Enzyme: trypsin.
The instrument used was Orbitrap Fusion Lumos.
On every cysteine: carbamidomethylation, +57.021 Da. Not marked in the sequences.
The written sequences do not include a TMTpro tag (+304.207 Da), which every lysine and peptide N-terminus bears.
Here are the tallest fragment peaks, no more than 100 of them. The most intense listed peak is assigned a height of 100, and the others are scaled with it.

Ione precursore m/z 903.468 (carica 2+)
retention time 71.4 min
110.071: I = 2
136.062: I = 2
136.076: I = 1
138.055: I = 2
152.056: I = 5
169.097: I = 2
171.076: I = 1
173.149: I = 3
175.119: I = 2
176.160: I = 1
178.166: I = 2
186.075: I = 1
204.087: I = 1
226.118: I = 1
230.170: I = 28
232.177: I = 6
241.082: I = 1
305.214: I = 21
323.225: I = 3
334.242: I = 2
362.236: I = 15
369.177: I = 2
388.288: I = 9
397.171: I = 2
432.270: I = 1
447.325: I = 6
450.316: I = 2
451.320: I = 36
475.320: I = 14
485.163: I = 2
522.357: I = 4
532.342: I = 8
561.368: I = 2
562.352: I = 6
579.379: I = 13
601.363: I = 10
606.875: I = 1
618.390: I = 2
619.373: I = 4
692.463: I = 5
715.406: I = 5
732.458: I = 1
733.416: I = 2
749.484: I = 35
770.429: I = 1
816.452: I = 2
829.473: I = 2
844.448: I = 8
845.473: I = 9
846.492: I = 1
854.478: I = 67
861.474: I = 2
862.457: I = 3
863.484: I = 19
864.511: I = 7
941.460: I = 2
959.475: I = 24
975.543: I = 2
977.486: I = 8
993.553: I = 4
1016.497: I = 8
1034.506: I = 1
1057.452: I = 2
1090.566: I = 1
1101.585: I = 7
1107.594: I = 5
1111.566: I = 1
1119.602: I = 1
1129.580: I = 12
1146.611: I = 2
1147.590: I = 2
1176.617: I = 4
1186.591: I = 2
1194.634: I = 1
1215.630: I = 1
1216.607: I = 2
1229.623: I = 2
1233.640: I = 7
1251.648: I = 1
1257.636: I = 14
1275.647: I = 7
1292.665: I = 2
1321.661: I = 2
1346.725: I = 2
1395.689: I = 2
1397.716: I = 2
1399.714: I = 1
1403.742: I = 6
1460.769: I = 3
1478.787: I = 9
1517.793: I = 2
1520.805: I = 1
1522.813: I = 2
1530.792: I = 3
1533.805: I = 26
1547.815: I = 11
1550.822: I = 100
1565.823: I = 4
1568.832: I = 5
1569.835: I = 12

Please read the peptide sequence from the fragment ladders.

In neutral form, the 2+ precursor at m/z 903.468 has a mass of 1804.921 Da.

Reading the y ions from the C-terminus, with water plus a proton (19.018) as the start:
y1 451.320: +432.302 = K(+304.21)
y2 579.379: +128.059 = Q
y3 692.463: +113.084 = L/I
y4 749.484: +57.021 = G
y5 864.511: +115.027 = D
y6 993.553: +129.042 = E
y7 1107.594: +114.041 = N
From the final y ion to the full peptide (MH+): 698.33 = residues left unassigned

b ions, from the N-terminus, starting at a proton (1.007):
b1 362.236: +361.229 = G with the terminal +304.21
b2 475.320: +113.084 = L/I
b3 532.342: +57.022 = G
b? 1057.452: +525.110 = residues left unassigned

b 532.342 plus y 1107.594 differs from the neutral mass plus two protons by 167.00 = S(+79.97)

The assignment is GLGS[Phospho]NEDGLQK, and calculation gives its mass as 1804.922 Da. Note that the steps do not separate L from I.

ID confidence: 99%
Fragment assignments: 451.320 = y1; 579.379 = y2; 692.463 = y3; 749.484 = y4; 864.511 = y5; 993.553 = y6; 1107.594 = y7; 362.236 = b1; 475.320 = b2; 532.342 = b3; 1057.452 = b7; 561.368 = y2-H2O; 562.352 = y2-NH3; 732.458 = y4-NH3; 975.543 = y6-H2O; 1090.566 = y7-NH3; 1176.617 = y8-H3PO4; 1233.640 = y9-H3PO4; 1346.725 = y10-H3PO4; 601.363 = b4-H3PO4; 715.406 = b5-H3PO4; 844.448 = b6-H3PO4; 959.475 = b7-H3PO4; 1016.497 = b8-H3PO4; 1129.580 = b9-H3PO4; 1257.636 = b10-H3PO4; 334.242 = a1; 447.325 = a2; 854.478 = prec-H3PO4^2; 305.214 = intact tag